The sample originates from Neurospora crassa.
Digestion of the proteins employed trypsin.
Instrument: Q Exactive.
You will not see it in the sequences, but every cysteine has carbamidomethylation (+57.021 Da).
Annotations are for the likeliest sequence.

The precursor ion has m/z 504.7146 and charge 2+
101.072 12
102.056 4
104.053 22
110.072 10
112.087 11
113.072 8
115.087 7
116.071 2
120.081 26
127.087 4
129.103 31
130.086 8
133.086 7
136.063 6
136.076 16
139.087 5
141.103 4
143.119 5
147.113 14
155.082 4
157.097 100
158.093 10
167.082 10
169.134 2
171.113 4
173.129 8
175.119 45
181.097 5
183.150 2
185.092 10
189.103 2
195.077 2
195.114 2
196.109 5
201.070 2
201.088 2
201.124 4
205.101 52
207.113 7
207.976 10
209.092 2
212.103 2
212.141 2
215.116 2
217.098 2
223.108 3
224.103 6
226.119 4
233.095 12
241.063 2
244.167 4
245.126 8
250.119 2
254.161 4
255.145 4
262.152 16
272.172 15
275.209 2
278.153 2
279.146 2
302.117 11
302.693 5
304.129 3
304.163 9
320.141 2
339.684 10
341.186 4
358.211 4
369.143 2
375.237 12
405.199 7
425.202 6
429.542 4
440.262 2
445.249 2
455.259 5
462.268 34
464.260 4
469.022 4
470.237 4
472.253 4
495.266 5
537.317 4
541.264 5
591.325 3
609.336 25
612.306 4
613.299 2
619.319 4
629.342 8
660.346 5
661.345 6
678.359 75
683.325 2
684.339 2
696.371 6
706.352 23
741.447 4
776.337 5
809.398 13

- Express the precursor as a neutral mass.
  Neutral mass: 1007.415 Da; formula: (m/z − 1.00728) × 2.

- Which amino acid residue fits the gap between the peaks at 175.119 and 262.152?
  Taking the difference yields 87.033, in agreement with serine (S), residue mass 87.032.

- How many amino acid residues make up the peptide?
  8 residues.

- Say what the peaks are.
  175.119 y1; 262.152 y2; 375.237 y3; 462.268 y4; 609.336 y5; 776.337 y6; 233.095 b2; 158.093 y1-NH3; 245.126 y2-NH3; 358.211 y3-NH3; 591.325 y5-H2O; 678.359 y6-H3PO4; 339.684 y6-H3PO4²⁺; 809.398 y7-H3PO4; 405.199 y7-H3PO4²⁺; 302.117 b3-H3PO4; 205.101 a2; 173.129 SL-CO internal; 201.124 SL internal; 104.053 imm M; 112.087 imm R-NH3; 120.081 imm F

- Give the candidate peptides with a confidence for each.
    TMS[+79.9663]FSLSR 99%

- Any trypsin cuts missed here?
  Missed sites: 0.